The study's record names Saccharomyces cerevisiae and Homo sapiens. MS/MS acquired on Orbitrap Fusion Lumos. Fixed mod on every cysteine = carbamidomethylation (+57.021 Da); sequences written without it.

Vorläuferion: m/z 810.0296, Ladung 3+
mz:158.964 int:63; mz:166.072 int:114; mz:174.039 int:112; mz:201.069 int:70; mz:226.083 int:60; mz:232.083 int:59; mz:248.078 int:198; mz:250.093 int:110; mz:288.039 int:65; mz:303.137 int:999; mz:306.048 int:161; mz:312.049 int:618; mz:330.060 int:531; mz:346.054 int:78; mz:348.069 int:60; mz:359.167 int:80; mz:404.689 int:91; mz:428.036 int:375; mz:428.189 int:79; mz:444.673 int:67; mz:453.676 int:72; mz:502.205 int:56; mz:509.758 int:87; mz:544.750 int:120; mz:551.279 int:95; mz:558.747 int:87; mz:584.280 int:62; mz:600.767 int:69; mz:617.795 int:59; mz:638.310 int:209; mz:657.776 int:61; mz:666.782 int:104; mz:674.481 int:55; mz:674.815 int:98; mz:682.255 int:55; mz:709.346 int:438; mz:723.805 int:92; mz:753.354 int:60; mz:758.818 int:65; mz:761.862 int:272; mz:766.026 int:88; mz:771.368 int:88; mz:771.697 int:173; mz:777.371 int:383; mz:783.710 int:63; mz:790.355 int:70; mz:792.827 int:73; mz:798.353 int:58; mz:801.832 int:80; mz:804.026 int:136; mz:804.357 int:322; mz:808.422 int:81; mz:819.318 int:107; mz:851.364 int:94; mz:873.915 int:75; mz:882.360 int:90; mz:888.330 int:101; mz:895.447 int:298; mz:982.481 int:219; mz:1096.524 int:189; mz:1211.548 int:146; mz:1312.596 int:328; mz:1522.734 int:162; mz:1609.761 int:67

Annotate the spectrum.
- y5, 551.279
- y6 +S, 638.310
- y7 +A, 709.346
- y8 +V, 808.422
- y9 +S, 895.447
- y10 +S, 982.481
- y11 +N, 1096.524
- y12 +D, 1211.548
- y13 +T, 1312.596
- y15 +PI, 1522.734
- y15^2, 761.862
- y16 +S, 1609.761
- y17^2 +H, 873.915
- b3 +RSD, 359.167
- b6 +S[Phospho]GV, 682.255
- b7 +H, 819.318
- b8^2 +S, 453.676
- b9^2 +P, 502.205
- b10^2 +I, 558.747
- b12^2 +TD, 666.782
- b13^2 +N, 723.805
- y15-17^2, 753.354
- b4-98, 428.189
- b6-98, 584.280
- b8-18, 888.330
- b8-98^2, 404.689
- b8-18^2, 444.673
- b10-98^2, 509.758
- b12-98^2, 617.795
- b12-18^2, 657.776
- b13-98^2, 674.815
- b15-18^2, 801.832
- b16-18^2, 851.364
- precursor-98^3, 777.371
- precursor-18^3, 804.026
- precursor-17^3, 804.357

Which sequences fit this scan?
RSDS[Phospho]GVHSPITDNSSVASSTTSR (0.90); RS[Phospho]DSGVHSPITDNSSVASSTTSR (0.10)
Localization is not certain.

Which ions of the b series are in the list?
b3, b6, b7, b8, b9, b10, b12 and b13.